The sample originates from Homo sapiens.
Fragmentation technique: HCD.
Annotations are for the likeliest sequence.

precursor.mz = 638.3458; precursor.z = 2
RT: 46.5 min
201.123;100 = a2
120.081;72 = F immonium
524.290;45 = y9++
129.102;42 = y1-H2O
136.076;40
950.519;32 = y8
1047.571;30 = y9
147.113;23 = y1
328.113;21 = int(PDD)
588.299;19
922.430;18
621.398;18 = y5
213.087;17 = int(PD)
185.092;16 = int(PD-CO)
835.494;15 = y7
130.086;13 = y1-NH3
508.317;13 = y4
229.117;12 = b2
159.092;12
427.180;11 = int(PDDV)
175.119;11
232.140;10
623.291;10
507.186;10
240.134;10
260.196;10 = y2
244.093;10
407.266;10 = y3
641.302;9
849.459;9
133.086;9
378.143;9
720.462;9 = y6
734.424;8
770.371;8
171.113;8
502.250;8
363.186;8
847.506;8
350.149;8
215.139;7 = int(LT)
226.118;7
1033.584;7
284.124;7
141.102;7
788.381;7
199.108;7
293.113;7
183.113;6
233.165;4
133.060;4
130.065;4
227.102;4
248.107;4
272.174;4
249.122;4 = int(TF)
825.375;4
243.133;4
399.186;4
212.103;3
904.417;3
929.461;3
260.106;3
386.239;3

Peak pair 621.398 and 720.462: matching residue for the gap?
The difference is 99.064, which corresponds to valine (V), residue mass 99.068.

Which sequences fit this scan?
1) DLPDDVLTFIK [0.99]

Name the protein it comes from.
Semaphorin-6C (SEMA6C, Q9H3T2), residues 387 to 397.

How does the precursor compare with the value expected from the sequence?
Calc. m/z 638.3452, error +1.0 ppm.

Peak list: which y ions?
y1, y2, y3, y4, y5, y6, y7, y8 and y9.

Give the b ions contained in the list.
b2.